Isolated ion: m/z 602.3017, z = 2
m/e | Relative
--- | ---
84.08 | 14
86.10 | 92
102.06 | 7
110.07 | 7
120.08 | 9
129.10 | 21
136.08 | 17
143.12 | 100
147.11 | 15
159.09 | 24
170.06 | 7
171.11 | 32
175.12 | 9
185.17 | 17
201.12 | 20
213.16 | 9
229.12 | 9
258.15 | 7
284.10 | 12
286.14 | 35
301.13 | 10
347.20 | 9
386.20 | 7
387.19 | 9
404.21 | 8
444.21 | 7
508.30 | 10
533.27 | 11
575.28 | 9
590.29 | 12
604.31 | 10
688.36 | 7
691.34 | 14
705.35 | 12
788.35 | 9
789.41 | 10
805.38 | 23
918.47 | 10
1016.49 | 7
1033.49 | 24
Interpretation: GIDLNTWQEK (0.99)
Residues the ladder does not order: G1-I2, Q8-E9
Annotated peaks: a2 143.12, imm. L/I 86.10, b3 286.14, b2 171.11, imm. W 159.09, y8 1033.49, y6 805.38, y1-H2O 129.10, internal ID-CO 201.12, y1 147.11, imm. K-NH3 84.08, y5 691.34, y4 590.29, y7 918.47, y6-NH3 788.35, internal ID 229.12, y3-NH3 387.19, y3 404.21, y3-H2O 386.20, internal DLNT 444.21, a3 258.15, imm. E 102.06
Further peaks fit a co-eluting peptide: VLSAIANSTELTAADATR/3 at m/z 601.99, with y1 175.12, b2 213.16, y3 347.20, y5 533.27, y6 604.31, y7 705.35

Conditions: Organism(s): Maribacter sp. MAR_2009_72. Cells pelleted, bead-beating lysis, short SDS-PAGE run, in-gel trypsin digestion, C18 desalting; EASY-nLC 1200 with self-packed C18 column, 85 min gradient, Q Exactive HF data-dependent top 15 acquisition, label-free quantification. Sample conditions: strain: MAR_2009_72 (DSM 29384); material: cells; medium: HaHa_100V with 0.3 g/L casamino acids; treatment: galactose; dose: 2 g/L; time: harvest at OD600 0.25. Digestion was done with trypsin. Instrument = Q Exactive HF; fragmentation = HCD.